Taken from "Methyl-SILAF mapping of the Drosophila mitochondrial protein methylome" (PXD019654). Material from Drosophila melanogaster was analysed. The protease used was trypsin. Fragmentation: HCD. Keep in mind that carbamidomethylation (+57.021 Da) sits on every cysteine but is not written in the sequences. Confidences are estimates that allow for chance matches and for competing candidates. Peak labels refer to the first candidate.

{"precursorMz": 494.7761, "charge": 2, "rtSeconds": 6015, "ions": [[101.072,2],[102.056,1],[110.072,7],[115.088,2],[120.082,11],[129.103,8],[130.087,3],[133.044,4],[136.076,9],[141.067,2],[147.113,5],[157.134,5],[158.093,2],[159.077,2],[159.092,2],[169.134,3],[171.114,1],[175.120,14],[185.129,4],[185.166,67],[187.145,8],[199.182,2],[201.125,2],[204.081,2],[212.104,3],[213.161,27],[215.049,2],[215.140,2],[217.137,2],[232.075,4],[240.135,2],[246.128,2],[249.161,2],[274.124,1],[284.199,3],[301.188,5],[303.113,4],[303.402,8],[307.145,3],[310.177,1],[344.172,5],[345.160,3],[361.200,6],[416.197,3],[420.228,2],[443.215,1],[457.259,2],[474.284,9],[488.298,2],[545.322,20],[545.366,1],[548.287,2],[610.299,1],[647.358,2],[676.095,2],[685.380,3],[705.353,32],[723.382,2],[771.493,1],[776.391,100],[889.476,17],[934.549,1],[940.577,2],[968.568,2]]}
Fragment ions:
776.391: y6
185.166: a2
705.353: y5
213.161: b2
545.322: y4
889.476: y7
175.120: y1
474.284: y3
361.200: y2
157.134: int LA-28
344.172: y2-17
303.113: int ACA
232.075: int AC
185.129: int LA
133.044: immonium C(cam)
416.197: int LACA
284.199: b3
345.160: int LAC
158.093: y1-17
204.081: int AC-28
457.259: y3-17
159.092: immonium W
Candidates:
  VLACALWR (confidence 0.99)
Mods: only the fixed ones
Backbone bonds with an ion: 7 of 7
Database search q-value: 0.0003
Protein's organism: Drosophila melanogaster